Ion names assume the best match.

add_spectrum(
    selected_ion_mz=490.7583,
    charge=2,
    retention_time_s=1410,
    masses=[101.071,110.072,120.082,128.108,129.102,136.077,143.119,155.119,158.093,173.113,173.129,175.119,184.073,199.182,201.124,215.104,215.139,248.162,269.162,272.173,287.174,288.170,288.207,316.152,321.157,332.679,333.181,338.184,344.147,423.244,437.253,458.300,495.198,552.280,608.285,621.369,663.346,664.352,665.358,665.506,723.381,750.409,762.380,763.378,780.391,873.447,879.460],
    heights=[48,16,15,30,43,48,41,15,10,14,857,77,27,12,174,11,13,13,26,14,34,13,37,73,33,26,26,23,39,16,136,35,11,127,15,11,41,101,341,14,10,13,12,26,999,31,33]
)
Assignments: imm(Y) at 136.077; y1-NH3+ at 158.093; a2+ at 173.129; y1+ at 175.119; b2+ at 201.124; int VD at 215.104; b3+ at 316.152; y2-NH3+ at 321.157; y2+ at 338.184; int DLD at 344.147; y3+ at 437.253; y4+ at 552.280; y5+ at 665.358; y6-H2O+ at 762.380; y6+ at 780.391; y7+ at 879.460
Suggested sequence: TVDLDVYR 99%
Modified residues: none; Molecular formula: C43H69N11O15; Calculated monoisotopic mass: 979.4975 Da; Precursor error: +4.7 ppm; Bond coverage: 7 of 7; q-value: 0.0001; Source protein: ATP-dependent 6-phosphofructokinase (pfkA, A0A1M6K6Q3); Protein positions: 306-313; Neutral mass: 979.502 Da; Stretches of unproven order: none

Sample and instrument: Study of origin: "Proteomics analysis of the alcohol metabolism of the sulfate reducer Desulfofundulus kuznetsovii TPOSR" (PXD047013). The biological source of the sample is Desulfofundulus sp. TPOSR. Proteolysis was carried out with trypsin. MS2 spectra: HCD, acquired on Orbitrap Exploris 480.